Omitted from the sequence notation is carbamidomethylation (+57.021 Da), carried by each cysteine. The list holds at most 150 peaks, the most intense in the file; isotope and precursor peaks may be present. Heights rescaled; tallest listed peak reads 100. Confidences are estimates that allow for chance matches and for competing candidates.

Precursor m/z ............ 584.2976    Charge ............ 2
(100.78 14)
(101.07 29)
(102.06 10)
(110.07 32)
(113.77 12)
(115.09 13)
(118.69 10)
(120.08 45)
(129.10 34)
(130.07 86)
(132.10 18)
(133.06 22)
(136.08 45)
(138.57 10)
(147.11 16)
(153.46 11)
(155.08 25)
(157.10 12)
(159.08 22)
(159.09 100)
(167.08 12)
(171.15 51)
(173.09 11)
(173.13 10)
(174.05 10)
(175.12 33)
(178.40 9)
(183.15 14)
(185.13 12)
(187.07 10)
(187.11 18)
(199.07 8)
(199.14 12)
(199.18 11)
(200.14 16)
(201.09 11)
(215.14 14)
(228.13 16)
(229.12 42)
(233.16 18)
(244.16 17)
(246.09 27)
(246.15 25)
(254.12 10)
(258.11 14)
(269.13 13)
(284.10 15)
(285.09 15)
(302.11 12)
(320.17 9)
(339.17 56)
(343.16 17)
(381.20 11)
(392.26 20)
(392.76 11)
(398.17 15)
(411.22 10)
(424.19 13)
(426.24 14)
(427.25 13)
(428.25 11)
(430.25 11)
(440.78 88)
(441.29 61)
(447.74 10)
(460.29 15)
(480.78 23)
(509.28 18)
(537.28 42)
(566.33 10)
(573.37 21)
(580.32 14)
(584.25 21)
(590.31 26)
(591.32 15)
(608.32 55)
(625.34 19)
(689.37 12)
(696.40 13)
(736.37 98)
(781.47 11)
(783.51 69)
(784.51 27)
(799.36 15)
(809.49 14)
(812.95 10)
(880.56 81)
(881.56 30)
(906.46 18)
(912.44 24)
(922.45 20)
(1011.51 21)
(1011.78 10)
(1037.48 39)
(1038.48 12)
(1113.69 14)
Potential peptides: {"TGQHLAQWNL": "high, 99%"}
Modified residues: none; Intensity explained: 27%; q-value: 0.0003; Protein match: Possible exported alanine and valine rich protein (Rv2668, P71965); Stretches of unproven order: T1-G2, Q3-H4
Peak annotations:
imm. Q	101.07
imm. H	110.07
y1	132.10
b2	159.08
imm. W	159.09
y2-18	228.13
y2-17	229.12
y2	246.15
b3-18	269.13
b4	424.19
a5	509.28
b5	537.28
a6	580.32
b6-18	590.31
b6-18 isotope	591.32
b6	608.32
b7	736.37
b8	922.45

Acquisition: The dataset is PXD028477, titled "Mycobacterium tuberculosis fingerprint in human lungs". Species in the dataset: Homo sapiens and Mycobacterium tuberculosis H37Rv. The sample: material: exhaled breath condensate; extract: total protein, trypsin digest. Digest: trypsin. Recorded on Q Exactive HF-X.